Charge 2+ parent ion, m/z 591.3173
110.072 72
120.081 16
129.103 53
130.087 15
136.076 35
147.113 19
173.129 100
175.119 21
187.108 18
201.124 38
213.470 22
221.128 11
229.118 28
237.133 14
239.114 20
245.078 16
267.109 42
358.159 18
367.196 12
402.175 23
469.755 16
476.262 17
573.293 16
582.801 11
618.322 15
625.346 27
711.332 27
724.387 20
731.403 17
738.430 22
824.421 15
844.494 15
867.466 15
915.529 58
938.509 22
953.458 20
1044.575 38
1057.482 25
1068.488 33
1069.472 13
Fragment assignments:
y1	175.12
y5	618.32
y6	731.40
y7	844.49
y8	915.53
y9	1044.58
b2	267.11
a2	239.11
precursor-NH3²⁺	582.80
immonium H	110.07
Possible peptides:
- HEALLSEVQR - 99%
Modifications: none; Monoisotopic mass: 1180.6200 Da; Explained intensity: 30%; Cleavages seen: 6 of 9; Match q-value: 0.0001; Protein: SUN domain-containing protein 1 (sun1b, E7EZV6); Protein positions: 676-685; Order not shown by the fragments: S6-Q9
Likely also present: IDEINETYGK (2+), giving y1 147.11, b2 229.12, b3 358.16, y3 367.20, y6 711.33, y7 824.42, y8 953.46, y9 1068.49

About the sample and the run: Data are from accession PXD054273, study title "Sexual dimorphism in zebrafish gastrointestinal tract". Organism of origin: Danio rerio. Recorded for this sample: material: gastrointestinal tract. Protease used: trypsin. Instrument: Q Exactive HF, HCD.